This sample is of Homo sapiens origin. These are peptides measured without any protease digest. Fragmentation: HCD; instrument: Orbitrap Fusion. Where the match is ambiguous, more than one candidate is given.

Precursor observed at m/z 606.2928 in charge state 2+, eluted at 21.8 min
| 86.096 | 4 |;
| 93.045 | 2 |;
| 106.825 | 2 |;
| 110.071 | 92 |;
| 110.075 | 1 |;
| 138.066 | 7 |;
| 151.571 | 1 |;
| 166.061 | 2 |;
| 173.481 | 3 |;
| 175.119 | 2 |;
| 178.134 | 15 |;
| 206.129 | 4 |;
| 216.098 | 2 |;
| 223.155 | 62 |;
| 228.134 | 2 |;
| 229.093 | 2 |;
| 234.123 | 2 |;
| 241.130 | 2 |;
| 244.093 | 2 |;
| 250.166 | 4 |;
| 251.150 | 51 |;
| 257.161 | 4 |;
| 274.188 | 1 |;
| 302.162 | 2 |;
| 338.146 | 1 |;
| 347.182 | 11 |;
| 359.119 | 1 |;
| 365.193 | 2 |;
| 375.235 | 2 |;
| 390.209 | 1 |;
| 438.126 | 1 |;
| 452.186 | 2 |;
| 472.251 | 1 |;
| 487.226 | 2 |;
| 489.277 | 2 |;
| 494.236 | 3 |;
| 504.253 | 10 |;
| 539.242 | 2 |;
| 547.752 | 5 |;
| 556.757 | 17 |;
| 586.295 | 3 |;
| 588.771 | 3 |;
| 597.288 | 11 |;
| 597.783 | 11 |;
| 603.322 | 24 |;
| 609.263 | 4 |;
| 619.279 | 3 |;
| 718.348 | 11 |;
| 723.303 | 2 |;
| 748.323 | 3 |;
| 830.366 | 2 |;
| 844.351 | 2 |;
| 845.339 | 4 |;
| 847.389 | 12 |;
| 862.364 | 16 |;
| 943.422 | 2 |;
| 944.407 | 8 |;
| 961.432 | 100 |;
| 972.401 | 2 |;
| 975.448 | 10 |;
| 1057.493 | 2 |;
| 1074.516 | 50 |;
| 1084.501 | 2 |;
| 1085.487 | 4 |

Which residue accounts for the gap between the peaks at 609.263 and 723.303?
Here the gap is 114.040, a match for asparagine (N) with its residue mass of 114.043.

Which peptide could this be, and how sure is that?
HLNEDNNTRV
Confidence in the match: 99%

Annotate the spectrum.
m/z 86.096: L/I immonium
m/z 110.071: H immonium
m/z 216.098: internal-NT
m/z 223.155: a2+
m/z 228.134: internal-LN
m/z 229.093: internal-NN
m/z 244.093: internal-NE
m/z 251.150: b2+
m/z 257.161: y2-NH3+
m/z 274.188: y2+
m/z 302.162: y5++
m/z 347.182: b3-H2O+
m/z 359.119: internal-NED
m/z 365.193: b3+
m/z 375.235: y3+
m/z 472.251: y4-NH3+
m/z 489.277: y4+
m/z 494.236: b4+
m/z 539.242: b9-NH3++
m/z 547.752: b9++
m/z 586.295: y5-NH3+
m/z 597.288: precursor-H2O++
m/z 597.783: precursor-NH3++
m/z 603.322: y5+
m/z 609.263: b5+
m/z 718.348: y6+
m/z 723.303: b6+
m/z 830.366: y7-NH3+
m/z 847.389: y7+
m/z 943.422: y8-H2O+
m/z 944.407: y8-NH3+
m/z 961.432: y8+
m/z 1057.493: y9-NH3+
m/z 1074.516: y9+